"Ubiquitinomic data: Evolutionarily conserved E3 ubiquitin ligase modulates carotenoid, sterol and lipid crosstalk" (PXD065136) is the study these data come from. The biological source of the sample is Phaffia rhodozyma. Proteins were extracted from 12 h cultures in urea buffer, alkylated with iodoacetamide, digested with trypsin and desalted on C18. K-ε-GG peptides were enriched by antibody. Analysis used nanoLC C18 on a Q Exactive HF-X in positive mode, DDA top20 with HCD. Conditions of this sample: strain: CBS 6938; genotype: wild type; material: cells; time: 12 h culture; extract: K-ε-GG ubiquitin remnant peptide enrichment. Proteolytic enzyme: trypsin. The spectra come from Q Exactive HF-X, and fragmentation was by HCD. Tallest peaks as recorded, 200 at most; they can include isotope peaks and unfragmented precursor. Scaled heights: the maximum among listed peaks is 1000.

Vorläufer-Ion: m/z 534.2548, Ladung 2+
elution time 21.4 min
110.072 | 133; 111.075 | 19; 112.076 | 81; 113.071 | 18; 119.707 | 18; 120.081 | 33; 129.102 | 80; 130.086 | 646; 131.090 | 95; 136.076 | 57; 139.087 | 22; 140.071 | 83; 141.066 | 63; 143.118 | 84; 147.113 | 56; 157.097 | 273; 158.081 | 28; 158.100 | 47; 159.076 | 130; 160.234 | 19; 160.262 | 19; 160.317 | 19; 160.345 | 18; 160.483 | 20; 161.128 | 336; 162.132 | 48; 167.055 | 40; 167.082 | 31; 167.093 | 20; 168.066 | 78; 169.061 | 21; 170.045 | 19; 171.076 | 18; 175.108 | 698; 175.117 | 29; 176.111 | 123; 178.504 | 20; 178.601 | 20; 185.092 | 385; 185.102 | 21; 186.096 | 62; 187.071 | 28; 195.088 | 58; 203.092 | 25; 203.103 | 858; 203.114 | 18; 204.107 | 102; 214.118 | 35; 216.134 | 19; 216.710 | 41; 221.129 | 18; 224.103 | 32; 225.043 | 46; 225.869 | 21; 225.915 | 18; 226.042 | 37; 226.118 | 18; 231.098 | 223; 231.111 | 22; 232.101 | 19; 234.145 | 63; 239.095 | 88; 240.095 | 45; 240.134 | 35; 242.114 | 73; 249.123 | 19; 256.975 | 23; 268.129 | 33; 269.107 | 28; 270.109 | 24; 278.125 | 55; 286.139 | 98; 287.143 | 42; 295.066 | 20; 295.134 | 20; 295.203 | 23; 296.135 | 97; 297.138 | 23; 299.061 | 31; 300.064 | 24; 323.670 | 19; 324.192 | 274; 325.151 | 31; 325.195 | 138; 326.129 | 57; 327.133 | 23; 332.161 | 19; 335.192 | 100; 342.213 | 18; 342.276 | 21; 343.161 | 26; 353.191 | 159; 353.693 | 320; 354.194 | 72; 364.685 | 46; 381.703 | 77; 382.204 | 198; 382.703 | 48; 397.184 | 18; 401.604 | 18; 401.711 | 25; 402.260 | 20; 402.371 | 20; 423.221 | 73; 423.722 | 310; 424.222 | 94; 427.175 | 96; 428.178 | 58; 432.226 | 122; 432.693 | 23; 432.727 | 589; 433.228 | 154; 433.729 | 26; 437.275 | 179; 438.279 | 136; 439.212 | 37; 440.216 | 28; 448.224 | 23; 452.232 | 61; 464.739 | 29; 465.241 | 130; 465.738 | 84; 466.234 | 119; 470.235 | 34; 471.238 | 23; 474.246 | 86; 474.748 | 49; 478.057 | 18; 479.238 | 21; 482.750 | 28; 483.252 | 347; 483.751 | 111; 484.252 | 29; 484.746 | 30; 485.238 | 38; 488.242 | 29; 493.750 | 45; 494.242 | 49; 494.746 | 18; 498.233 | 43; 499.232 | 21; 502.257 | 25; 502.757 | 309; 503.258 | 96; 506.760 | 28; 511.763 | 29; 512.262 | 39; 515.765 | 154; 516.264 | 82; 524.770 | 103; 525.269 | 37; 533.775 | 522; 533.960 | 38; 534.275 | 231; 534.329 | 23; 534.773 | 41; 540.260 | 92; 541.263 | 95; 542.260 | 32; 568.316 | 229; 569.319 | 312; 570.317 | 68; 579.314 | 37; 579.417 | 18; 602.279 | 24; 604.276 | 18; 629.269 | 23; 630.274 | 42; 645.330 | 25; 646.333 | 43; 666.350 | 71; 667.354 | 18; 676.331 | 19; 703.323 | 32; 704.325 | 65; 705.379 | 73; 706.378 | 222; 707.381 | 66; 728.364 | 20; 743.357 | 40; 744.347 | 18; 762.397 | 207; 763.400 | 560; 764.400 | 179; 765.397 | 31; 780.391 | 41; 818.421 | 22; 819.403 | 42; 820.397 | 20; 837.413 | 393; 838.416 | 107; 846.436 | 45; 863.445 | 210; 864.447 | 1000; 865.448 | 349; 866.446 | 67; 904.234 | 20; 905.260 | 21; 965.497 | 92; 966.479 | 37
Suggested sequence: TEGNSLMTSK [very high]
Modifications: none; Precursor error: -1.3 ppm; Explained intensity: 17%; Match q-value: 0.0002; Protein: TPR repeat-containing protein (A0A0F7SEX5); Observed mass: 1066.495 Da; Order not shown by the fragments: T1-E2
Labelled peaks:
- a2, 203.10
- y1-NH3, 130.09
- y8, 837.41
- b2, 231.10
- y4, 466.23
- y8 isotope, 838.42
- a2 isotope, 204.11
- y3, 335.19
- y1-NH3 isotope, 131.09
- y1-H2O, 129.10
- y6, 666.35
- y2, 234.15
- y1, 147.11
- y8-H2O, 819.40
- y7, 780.39
- y5, 579.31
- b6, 602.28
- y4-H2O, 448.22
- y2-H2O, 216.13
- b2 isotope, 232.10
- y6 isotope, 667.35